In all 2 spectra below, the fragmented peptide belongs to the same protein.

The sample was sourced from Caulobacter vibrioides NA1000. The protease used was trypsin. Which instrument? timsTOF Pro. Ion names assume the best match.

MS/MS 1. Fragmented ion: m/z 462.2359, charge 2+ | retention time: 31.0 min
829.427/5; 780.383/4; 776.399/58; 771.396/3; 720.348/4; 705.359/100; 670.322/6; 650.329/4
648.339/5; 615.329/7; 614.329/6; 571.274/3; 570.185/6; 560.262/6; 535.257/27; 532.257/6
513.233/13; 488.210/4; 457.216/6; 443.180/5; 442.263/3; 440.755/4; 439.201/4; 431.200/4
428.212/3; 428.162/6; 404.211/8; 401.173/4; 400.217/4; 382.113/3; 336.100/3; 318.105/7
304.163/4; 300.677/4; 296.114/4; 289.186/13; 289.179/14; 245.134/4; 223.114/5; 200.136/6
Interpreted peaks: 289.186 is y3 +AAK; 404.211 is y4 +D; 535.257 is y5 +M; 648.339 is y6 +L; 705.359 is y7 +G; 776.399 is y8 +A; 245.134 is int. LM
Likeliest peptide: FAGLMDAAK 99%

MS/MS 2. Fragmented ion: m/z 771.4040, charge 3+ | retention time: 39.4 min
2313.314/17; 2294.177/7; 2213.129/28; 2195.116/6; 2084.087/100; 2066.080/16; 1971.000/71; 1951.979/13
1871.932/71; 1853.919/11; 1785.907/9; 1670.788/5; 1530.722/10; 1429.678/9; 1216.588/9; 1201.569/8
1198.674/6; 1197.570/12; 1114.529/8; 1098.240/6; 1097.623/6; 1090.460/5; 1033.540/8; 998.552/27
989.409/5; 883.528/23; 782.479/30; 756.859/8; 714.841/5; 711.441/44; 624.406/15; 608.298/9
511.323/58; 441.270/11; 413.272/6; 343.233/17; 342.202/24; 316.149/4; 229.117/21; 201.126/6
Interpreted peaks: 343.233 is y3 +PVK; 511.323 is y5 +PA; 624.406 is y6 +L; 711.441 is y7 +S; 782.479 is y8 +A; 883.528 is y9 +T; 998.552 is y10 +D; 1097.623 is y11 +V; 1198.674 is y12 +T; 1871.932 is y18; 1971.000 is y19 +V; 2084.087 is y20 +I; 2213.129 is y21 +E; 229.117 is b2 +VE; 342.202 is b3 +I; 441.270 is b4 +V; 1114.529 is b10; 608.298 is b11(2+) +T; 1429.678 is b13 +VD; 1530.722 is b14 +T; 1853.919 is y18-18; 2066.080 is y20-18; 1033.540 is y20-18(2+); 2195.116 is y21-18; 1197.570 is b11-18; 756.859 is b14-18(2+); 1670.788 is b16-18; 1951.979 is b19-18; 201.126 is a2; 316.149 is int. TVD
Likeliest peptide: VEIVSMNHGFTVDTASLPAPVK 99%

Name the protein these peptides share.
Carbamoyl phosphate synthase small chain (carA, Q9A4J7).

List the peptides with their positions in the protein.
VEIVSMNHGFTVDTASLPAPVK (315-336), FAGLMDAAK (380-388).

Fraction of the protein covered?
Sequence coverage: 31/388 residues, 8%.